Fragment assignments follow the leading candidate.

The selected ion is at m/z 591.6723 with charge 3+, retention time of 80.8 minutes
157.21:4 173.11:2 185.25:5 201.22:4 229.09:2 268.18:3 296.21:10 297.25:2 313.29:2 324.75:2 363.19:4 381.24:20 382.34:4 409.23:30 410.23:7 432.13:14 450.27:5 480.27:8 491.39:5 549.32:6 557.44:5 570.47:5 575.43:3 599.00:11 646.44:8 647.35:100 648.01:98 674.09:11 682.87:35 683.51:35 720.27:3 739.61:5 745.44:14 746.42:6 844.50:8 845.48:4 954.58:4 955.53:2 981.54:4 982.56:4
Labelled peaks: 268.18 a3, 296.21 b3, 363.19 y3, 381.24 a4, 409.23 b4, 410.23 b4 iso1, 432.13 y13³⁺, 480.27 b5, 491.39 y9²⁺, 570.47 y11²⁺, 575.43 y5, 599.00 y12²⁺, 646.44 y6, 647.35 y13²⁺, 674.09 y14-H2O²⁺, 682.87 y14²⁺, 739.61 y15²⁺, 745.44 y7, 746.42 y7 iso1, 844.50 y8, 845.48 y8 iso1, 981.54 y9
ID: (-17.03)-QLALAPGGTHVVALVSTR, very strong, 99%
Theoretical neutral mass: 1771.9945 Da; Mass error: +0.3 ppm; Backbone bonds with an ion: 11 of 17; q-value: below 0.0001; Protein match: WD repeat-containing protein 81 (Wdr81, Q5ND34); Residues: 44-61; Protein's organism: Mus musculus; Order not shown by the fragments: Q1-A3, G8-T9, L14-V15, S16-R18

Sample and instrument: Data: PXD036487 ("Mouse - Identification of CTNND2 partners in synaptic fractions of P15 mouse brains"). organism=Mus musculus. Digestion: trypsin. The peptide ions were fragmented by HCD; the mass spectrometer was Orbitrap Fusion. MS2 resolution: low (0.5 m/z tolerance).